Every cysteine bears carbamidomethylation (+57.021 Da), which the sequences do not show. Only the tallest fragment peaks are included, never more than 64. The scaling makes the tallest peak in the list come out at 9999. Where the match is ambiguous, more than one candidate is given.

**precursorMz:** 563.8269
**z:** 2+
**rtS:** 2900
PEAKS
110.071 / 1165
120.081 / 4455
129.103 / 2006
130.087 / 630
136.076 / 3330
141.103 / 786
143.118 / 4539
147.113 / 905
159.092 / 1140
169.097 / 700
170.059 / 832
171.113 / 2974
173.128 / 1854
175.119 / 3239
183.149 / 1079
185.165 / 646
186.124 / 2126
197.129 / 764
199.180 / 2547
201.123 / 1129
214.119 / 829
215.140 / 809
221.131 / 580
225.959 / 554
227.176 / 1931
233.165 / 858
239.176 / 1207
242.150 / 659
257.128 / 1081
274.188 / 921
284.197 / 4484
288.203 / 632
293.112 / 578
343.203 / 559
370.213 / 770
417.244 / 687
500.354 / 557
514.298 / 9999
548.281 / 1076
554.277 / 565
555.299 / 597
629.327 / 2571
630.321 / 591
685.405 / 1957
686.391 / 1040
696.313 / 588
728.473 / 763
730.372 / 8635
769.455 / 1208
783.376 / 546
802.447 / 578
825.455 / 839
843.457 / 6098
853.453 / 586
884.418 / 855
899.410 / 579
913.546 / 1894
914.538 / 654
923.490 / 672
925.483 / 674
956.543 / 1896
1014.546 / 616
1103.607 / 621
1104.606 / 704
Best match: GLLLTDPIER
Confidence in the match: more likely than not, 65%
Alternatives: GLLITDPIER - less likely, 30%
The sequence fits with Ile and with Leu.
Measured neutral mass: 1125.639 Da
Interpreted peaks, assuming the first: 143.118: a2, 171.113: b2, 175.119: y1, 197.129: int. LT-H2O, 199.180: int. LL-CO, 215.140: int. LT, 227.176: int. LL, 284.197: b3, 417.244: y3, 514.298: y4, 629.327: y5, 730.372: y6, 825.455: y7-H2O, 843.457: y7, 956.543: y8

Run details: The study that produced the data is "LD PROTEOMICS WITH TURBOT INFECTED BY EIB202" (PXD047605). The sample material stems from Scophthalmus maximus. Recorded for this sample: material: liver lipid droplets; time: 48 hours post-injection; treatment: PBS injection (control). The protein sample was treated with trypsin for digestion. Instrument used: Q Exactive HF. Fragmentation used: HCD.